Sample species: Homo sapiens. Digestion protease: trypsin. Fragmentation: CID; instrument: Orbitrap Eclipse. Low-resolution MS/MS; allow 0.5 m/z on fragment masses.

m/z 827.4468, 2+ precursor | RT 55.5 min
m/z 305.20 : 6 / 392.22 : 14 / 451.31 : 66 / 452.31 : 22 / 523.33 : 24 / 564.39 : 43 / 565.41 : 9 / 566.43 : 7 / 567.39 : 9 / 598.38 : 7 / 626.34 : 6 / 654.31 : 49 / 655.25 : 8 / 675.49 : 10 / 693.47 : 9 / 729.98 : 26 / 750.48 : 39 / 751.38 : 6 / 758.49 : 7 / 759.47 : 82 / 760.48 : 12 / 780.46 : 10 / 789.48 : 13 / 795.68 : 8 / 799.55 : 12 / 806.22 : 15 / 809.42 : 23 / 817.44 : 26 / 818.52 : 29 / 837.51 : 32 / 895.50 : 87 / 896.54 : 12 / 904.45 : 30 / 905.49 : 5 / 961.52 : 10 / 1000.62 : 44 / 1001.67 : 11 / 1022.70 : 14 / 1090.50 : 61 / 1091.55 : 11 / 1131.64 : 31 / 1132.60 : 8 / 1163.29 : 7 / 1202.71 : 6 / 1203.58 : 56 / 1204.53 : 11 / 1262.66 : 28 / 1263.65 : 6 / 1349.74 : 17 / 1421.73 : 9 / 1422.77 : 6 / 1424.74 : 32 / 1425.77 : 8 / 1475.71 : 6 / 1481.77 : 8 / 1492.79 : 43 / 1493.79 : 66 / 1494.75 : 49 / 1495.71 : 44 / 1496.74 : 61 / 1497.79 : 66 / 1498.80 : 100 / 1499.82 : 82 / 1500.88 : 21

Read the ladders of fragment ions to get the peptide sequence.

The precursor's neutral mass is 1652.879 Da, given m/z 827.4468 and charge 2+.

y ladder (C-terminus first), start = water + proton (19.018):
y1 451.31: +432.29 = K(+304.21)
y2 564.39: +113.08 = L/I
y3 693.47: +129.08 = E
y4 750.48: +57.01 = G
y5 837.51: +87.03 = S
y6 1000.62: +163.11 = Y
y7 1131.64: +131.02 = M
y8 1262.66: +131.02 = M
End of the y ladder to MH+: 391.23 = S with the terminal +304.21

In the b series, reading runs from the N-terminus and begins at a proton (1.007):
b1 392.22: +391.21 = S with the terminal +304.21
b2 523.33: +131.11 = M
b3 654.31: +130.98 = M
b4 817.44: +163.13 = Y
b5 904.45: +87.01 = S
b6 961.52: +57.07 = G
b7 1090.50: +128.98 = E
b8 1203.58: +113.08 = L/I
Last b ion to whole peptide (MH+, less water): 432.30 = K(+304.21)

It matches (tmtpro)-SMMYSGELK(tmtpro), which is 1652.876 Da by calculation. The masses do not tell L from I, so that choice is not read from the ladders.

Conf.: near certain
Interpreted peaks:
451.31: y1
564.39: y2
693.47: y3
750.48: y4
837.51: y5
1000.62: y6
1131.64: y7
1262.66: y8
392.22: b1
523.33: b2
654.31: b3
817.44: b4
904.45: b5
961.52: b6
1090.50: b7
1203.58: b8
675.49: y3-18
626.34: a3
818.52: prec-18(2+)
452.31: y1 iso1
565.41: y2 iso1
655.25: b3 iso1
751.38: y4 iso1
905.49: b5 iso1
1001.67: y6 iso1
1091.55: b7 iso1
1132.60: y7 iso1
1204.53: b8 iso1
1263.65: y8 iso1